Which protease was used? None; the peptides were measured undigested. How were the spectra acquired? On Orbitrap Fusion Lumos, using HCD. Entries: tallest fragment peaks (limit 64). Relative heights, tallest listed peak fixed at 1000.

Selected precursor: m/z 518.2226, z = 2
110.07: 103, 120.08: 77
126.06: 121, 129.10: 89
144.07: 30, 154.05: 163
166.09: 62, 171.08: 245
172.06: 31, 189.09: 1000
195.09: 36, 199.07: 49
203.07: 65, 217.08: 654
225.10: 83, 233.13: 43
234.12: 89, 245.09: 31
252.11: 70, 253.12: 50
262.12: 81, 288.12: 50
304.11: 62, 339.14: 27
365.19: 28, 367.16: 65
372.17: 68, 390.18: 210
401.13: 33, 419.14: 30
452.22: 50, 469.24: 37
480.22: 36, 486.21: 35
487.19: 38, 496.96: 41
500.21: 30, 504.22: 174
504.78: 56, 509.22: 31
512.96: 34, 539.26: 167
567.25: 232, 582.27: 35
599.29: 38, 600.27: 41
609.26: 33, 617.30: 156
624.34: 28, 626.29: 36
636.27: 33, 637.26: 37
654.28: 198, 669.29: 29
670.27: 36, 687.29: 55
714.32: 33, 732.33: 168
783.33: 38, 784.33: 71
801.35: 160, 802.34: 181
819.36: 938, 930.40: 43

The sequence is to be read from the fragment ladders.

For precursor m/z 518.2226 and charge 2+: neutral mass 1034.431 Da.

y series, reading in from the C-terminus, initial value water plus a proton (19.018):
y1 166.09: +147.07 = F
y2 253.12: +87.03 = S
y3 390.18: +137.06 = H
y4 504.22: +114.04 = N
y5 617.30: +113.08 = L/I
y6 732.33: +115.03 = D
y7 819.36: +87.03 = S
How far from the last y ion to MH+? 216.08 = tentatively C + L/I, or D + T, or E + S, order unknown

b ions, from the N-terminus, starting at a proton (1.007):
b2 217.08: +216.07 = tentatively D + T, or E + S, order unknown
b3 304.11: +87.03 = S
b4 419.14: +115.03 = D
b? 783.33: +364.19 = residues left unassigned
MH+ less water exceeds the last b ion by 234.10, corresponding to tentatively A + Y, or F + S, or H + P, order unknown

Sequence with mass gaps: <216.07>SDLNHSF. Any L could be I.

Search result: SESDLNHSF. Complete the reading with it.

The gap of 216.07 is SE, calculated 216.075.
Peptide mass: 1034.431 Da (calculated).

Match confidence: 99%
Peak labels:
H immonium 110.07
F immonium 120.08
y1 166.09
a2 189.09
b2-18 199.07
SD internal 203.07
b2 217.08
HS internal 225.10
NH internal 252.11
y2 253.12
b3 304.11
NHS internal 339.14
LNH internal 365.19
y3-18 372.17
y3 390.18
b4-18 401.13
b4 419.14
LNHS internal 452.22
DLNH internal 480.22
y4-18 486.21
y4-17 487.19
y4 504.22
prec-18^2+ 509.22
y5-18 599.29
y5-17 600.27
y5 617.30
y6-18 714.32
y6 732.33
b7 783.33
y7-18 801.35
y7-17 802.34
y7 819.36
y8-18 930.40